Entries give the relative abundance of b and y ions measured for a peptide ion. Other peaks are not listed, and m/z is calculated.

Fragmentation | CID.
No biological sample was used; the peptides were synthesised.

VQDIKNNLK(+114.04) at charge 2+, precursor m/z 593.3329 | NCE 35
	228.134 | 27 <b2>
	261.156 | 59 <y1>
	343.161 | 30 <b3>
	374.240 | 19 <y2>
	422.256 | 3 <y6^2+>
	456.245 | 17 <b4>
	463.259 | 2 <b8^2+>
	479.769 | 4 <y7^2+>
	488.283 | 9 <y3>
	543.799 | 32 <y8^2+>
	584.340 | 62 <b5>
	602.326 | 4 <y4>
	698.383 | 9 <b6>
	730.421 | 43 <y5>
	812.426 | 12 <b7>
	843.505 | 22 <y6>
	925.510 | 77 <b8>
	958.532 | 100 <y7>

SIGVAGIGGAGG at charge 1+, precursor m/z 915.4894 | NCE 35
	318.141 | 5 <y5>
	428.250 | 3 <b5>
	431.225 | 11 <y6>
	485.272 | 6 <b6>
	488.246 | 48 <y7>
	559.283 | 56 <y8>
	598.356 | 39 <b7>
	655.377 | 15 <b8>
	658.352 | 11 <y9>
	712.399 | 17 <b9>
	715.373 | 86 <y10>
	783.436 | 100 <b10>
	840.457 | 42 <b11>

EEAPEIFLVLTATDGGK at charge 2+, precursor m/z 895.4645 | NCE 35
	261.156 | 3 <y3>
	330.130 | 5 <b3>
	376.183 | 20 <y4>
	381.703 | 1 <y8^2+>
	427.182 | 1 <b4>
	431.237 | 1 <y9^2+>
	477.230 | 16 <y5>
	487.779 | 4 <y10^2+>
	548.267 | 34 <y6>
	556.225 | 4 <b5>
	561.314 | 1 <y11^2+>
	617.856 | 2 <y12^2+>
	649.315 | 79 <y7>
	669.309 | 19 <b6>
	682.377 | 1 <y13^2+>
	730.903 | 48 <y14^2+>
	762.399 | 100 <y8>
	766.422 | 32 <y15^2+>
	816.377 | 17 <b7>
	830.943 | 5 <y16^2+>
	861.468 | 52 <y9>
	929.461 | 19 <b8>
	974.552 | 48 <y10>
	1028.530 | 41 <b9>
	1121.620 | 88 <y11>
	1141.614 | 38 <b10>
	1234.704 | 14 <y12>
	1242.662 | 19 <b11>
	1313.699 | 6 <b12>
	1363.747 | 3 <y13>
	1414.746 | 10 <b13>
	1460.800 | 48 <y14>
	1529.773 | 3 <b14>
	1531.837 | 6 <y15>
	1586.795 | 3 <b15>
	1643.816 | 3 <b16>

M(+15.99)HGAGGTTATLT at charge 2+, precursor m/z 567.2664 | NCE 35
	233.150 | 13 <y2>
	285.102 | 3 <b2>
	334.197 | 6 <y3>
	413.160 | 3 <b4>
	451.195 | 35 <b10^2+>
	470.182 | 3 <b5>
	493.749 | 23 <y11^2+>
	506.282 | 6 <y5>
	507.737 | 100 <b11^2+>
	527.203 | 6 <b6>
	628.251 | 6 <b7>
	664.351 | 3 <y7>
	729.298 | 6 <b8>
	800.336 | 29 <b9>
	901.383 | 39 <b10>
	1014.467 | 6 <b11>

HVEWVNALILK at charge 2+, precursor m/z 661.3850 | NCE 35
	237.135 | 24 <b2>
	260.197 | 6 <y2>
	366.177 | 5 <b3>
	373.281 | 5 <y3>
	383.188 | 1 <b6^2+>
	418.706 | 8 <b7^2+>
	475.248 | 6 <b8^2+>
	486.365 | 3 <y4>
	531.790 | 6 <b9^2+>
	552.257 | 6 <b4>
	557.402 | 3 <y5>
	588.332 | 1 <b10^2+>
	592.856 | 1 <y10^2+>
	651.325 | 13 <b5>
	671.445 | 7 <y6>
	765.368 | 4 <b6>
	770.513 | 12 <y7>
	836.405 | 9 <b7>
	949.489 | 19 <b8>
	956.593 | 24 <y8>
	1062.573 | 21 <b9>
	1085.635 | 100 <y9>
	1175.657 | 9 <b10>
	1184.704 | 17 <y10>

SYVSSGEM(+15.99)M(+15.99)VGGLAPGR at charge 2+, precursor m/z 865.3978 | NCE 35
	329.193 | 95 <y3>
	350.171 | 2 <b3>
	400.230 | 60 <y4>
	437.203 | 2 <b4>
	513.314 | 4 <y5>
	570.336 | 11 <y6>
	627.357 | 35 <y7>
	647.300 | 5 <y13^2+>
	690.816 | 24 <y14^2+>
	710.299 | 2 <b7>
	726.426 | 7 <y8>
	740.350 | 17 <y15^2+>
	857.335 | 3 <b8>
	873.461 | 3 <y9>
	1004.370 | 3 <b9>
	1020.497 | 7 <y10>
	1103.438 | 17 <b10>
	1149.539 | 3 <y11>
	1160.460 | 6 <b11>
	1206.561 | 12 <y12>
	1217.481 | 2 <b12>
	1293.593 | 8 <y13>
	1330.565 | 40 <b13>
	1380.625 | 7 <y14>
	1401.603 | 100 <b14>
	1498.655 | 1 <b15>
	1555.677 | 2 <b16>

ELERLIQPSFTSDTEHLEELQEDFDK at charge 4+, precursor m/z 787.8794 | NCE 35
	441.756 | 9 <b7^2+>
	511.235 | 3 <y12^3+>
	512.235 | 2 <y8^2+>
	524.235 | 3 <y4>
	533.798 | 2 <b9^2+>
	607.332 | 4 <b10^2+>
	641.362 | 3 <b5>
	645.953 | 4 <y16^3+>
	653.278 | 3 <y5>
	657.856 | 2 <b11^2+>
	694.976 | 2 <y17^3+>
	701.828 | 2 <y11^2+>
	723.987 | 2 <y18^3+>
	752.366 | 4 <b19^3+>
	754.446 | 10 <b6>
	756.338 | 97 <y19^3+>
	758.886 | 2 <b13^2+>
	766.349 | 5 <y12^2+>
	781.336 | 2 <y6>
	799.024 | 1 <y20^3+>
	816.873 | 3 <y13^2+>
	836.719 | 1 <y21^3+>
	874.386 | 4 <y14^2+>
	875.761 | 5 <b22^3+>
	882.504 | 18 <b7>
	894.420 | 1 <y7>
	914.103 | 2 <b23^3+>
	917.903 | 16 <y15^2+>
	926.447 | 3 <y23^3+>
	963.126 | 2 <b24^3+>
	968.426 | 32 <y16^2+>
	969.461 | 18 <y24^3+>
	1001.468 | 2 <b25^3+>
	1023.463 | 3 <y8>
	1041.961 | 21 <y17^2+>
	1066.589 | 2 <b9>
	1085.477 | 7 <y18^2+>
	1128.045 | 4 <b19^2+>
	1134.003 | 100 <y19^2+>
	1184.587 | 1 <b20^2+>
	1198.032 | 7 <y20^2+>

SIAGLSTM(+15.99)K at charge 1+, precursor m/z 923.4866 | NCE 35
	272.160 | 1 <b3>
	294.148 | 12 <y2>
	329.182 | 4 <b4>
	395.196 | 28 <y3>
	442.266 | 16 <b5>
	482.228 | 68 <y4>
	529.298 | 11 <b6>
	595.312 | 22 <y5>
	630.346 | 9 <b7>
	652.333 | 58 <y6>
	723.371 | 100 <y7>
	777.381 | 17 <b8>
	836.455 | 3 <y8>

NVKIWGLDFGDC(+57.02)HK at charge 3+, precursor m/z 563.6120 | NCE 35
	214.119 | 3 <b2>
	222.605 | 6 <y3^2+>
	228.152 | 2 <b4^2+>
	280.118 | 2 <y4^2+>
	284.172 | 5 <y2>
	308.629 | 10 <y5^2+>
	321.192 | 1 <b5^2+>
	342.214 | 21 <b3>
	349.703 | 2 <b6^2+>
	382.163 | 86 <y6^2+>
	406.245 | 9 <b7^2+>
	439.677 | 34 <y7^2+>
	444.202 | 21 <y3>
	455.298 | 24 <b4>
	463.758 | 10 <b8^2+>
	496.219 | 15 <y8^2+>
	524.729 | 30 <y9^2+>
	537.293 | 27 <b9^2+>
	616.251 | 94 <y5>
	617.769 | 69 <y10^2+>
	623.317 | 4 <b11^2+>
	641.377 | 18 <b5>
	674.311 | 100 <y11^2+>
	698.398 | 34 <b6>
	703.332 | 2 <b12^2+>
	738.359 | 6 <y12^2+>
	763.319 | 53 <y6>
	771.862 | 16 <b13^2+>
	787.893 | 15 <y13^2+>
	811.482 | 22 <b7>
	878.346 | 42 <y7>
	926.509 | 48 <b8>
	991.430 | 2 <y8>
	1048.452 | 10 <y9>
	1073.578 | 2 <b9>
	1245.626 | 3 <b11>

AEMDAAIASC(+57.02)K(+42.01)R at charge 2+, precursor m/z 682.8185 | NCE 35
	201.087 | 1 <b2>
	332.127 | 3 <b3>
	345.224 | 5 <y2>
	388.708 | 4 <y6^2+>
	424.226 | 1 <y7^2+>
	447.154 | 6 <b4>
	459.745 | 4 <y8^2+>
	505.255 | 25 <y3>
	517.258 | 2 <y9^2+>
	518.192 | 9 <b5>
	582.779 | 8 <y10^2+>
	589.229 | 29 <b6>
	592.287 | 73 <y4>
	595.763 | 1 <b11^2+>
	647.300 | 3 <y11^2+>
	663.324 | 100 <y5>
	702.313 | 38 <b7>
	773.350 | 40 <b8>
	776.408 | 40 <y6>
	847.445 | 22 <y7>
	860.382 | 14 <b9>
	918.483 | 8 <y8>
	1020.412 | 8 <b10>
	1033.510 | 5 <y9>
	1164.550 | 2 <y10>
	1190.518 | 9 <b11>